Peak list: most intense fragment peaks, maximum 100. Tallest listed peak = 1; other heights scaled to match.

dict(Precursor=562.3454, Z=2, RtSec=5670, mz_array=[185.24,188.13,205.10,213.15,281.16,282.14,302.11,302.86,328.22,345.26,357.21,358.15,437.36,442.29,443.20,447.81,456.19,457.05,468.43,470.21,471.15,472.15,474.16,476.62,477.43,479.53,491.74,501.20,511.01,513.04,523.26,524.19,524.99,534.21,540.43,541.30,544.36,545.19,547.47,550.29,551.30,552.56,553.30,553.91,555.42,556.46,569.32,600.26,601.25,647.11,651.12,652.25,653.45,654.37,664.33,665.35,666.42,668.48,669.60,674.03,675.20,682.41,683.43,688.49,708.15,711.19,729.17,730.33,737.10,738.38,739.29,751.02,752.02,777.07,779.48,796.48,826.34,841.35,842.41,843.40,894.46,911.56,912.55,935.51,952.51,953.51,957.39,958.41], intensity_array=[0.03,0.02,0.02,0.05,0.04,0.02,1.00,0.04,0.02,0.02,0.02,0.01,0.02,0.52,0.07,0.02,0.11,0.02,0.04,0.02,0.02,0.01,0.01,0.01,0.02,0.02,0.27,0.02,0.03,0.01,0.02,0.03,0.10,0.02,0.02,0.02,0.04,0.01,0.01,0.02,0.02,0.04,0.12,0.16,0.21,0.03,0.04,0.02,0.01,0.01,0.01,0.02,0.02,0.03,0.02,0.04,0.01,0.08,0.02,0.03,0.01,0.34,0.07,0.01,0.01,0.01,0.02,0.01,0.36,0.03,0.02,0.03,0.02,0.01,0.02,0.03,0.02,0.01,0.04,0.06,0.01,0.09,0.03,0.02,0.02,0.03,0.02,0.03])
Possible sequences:
1) VLDQILPRLG (confident)
Modifications: none | Mass error: +0.1 ppm | Matched intensity: 40% | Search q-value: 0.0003 | Species: Homo sapiens | Precursor neutral mass: 1122.676 Da | Termini: one end was not made by the enzyme | Residues the ladder does not order: V1-L2, P7-L9
Assignments:
442.29: y4
555.42: y5
668.48: y6
796.48: y7
911.56: y8
213.15: b2
456.19: b4
569.32: b5
682.41: b6
524.99: b9^2
664.33: b6-H2O
665.35: b6-NH3
185.24: a2
541.30: a5
553.30: parent-H2O^2
443.20: y4 isotope
457.05: b4 isotope
556.46: y5 isotope
666.42: b6-NH3 isotope
669.60: y6 isotope
683.43: b6 isotope
912.55: y8 isotope

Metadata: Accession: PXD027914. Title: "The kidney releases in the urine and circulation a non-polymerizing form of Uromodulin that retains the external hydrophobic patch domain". The material is from Homo sapiens. Recorded for this sample: method: Orbitrap Fusion Lumos, chymotrypsin digest, CID. Enzyme used for proteolysis: chymotrypsin. Fragmented using CID. Fragment m/z values are accurate only to about 0.5.